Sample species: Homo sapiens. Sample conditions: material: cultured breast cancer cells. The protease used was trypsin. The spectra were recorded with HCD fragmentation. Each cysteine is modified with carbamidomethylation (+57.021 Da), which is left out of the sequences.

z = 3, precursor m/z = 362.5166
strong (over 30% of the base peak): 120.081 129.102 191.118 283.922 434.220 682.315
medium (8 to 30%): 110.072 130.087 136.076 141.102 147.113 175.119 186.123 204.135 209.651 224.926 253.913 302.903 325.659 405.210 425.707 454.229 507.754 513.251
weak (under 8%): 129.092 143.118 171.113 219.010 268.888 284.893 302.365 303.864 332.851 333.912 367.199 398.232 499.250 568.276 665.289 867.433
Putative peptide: AFGKNNSYGK (prob. 0.99)
Elemental formula: C48H72N14O15 | Calculated mass: 1084.5302 Da | Source protein: Cyclin-dependent kinase 14 (CDK14, O94921) | Location: 453-462 | Taxon: Homo sapiens | Precursor neutral mass: 1084.528 Da
Fragment assignments: F immonium (120.081) | y1-18 (129.102) | y1-17 (130.087) | Y immonium (136.076) | y1 (147.113) | y2-18 (186.123) | a2 (191.118) | y2 (204.135) | y3 (367.199) | y8-17^2+ (425.707) | y8^2+ (434.220) | y4 (454.229) | y9^2+ (507.754) | y5 (568.276) | y6-17 (665.289) | y6 (682.315) | y8 (867.433)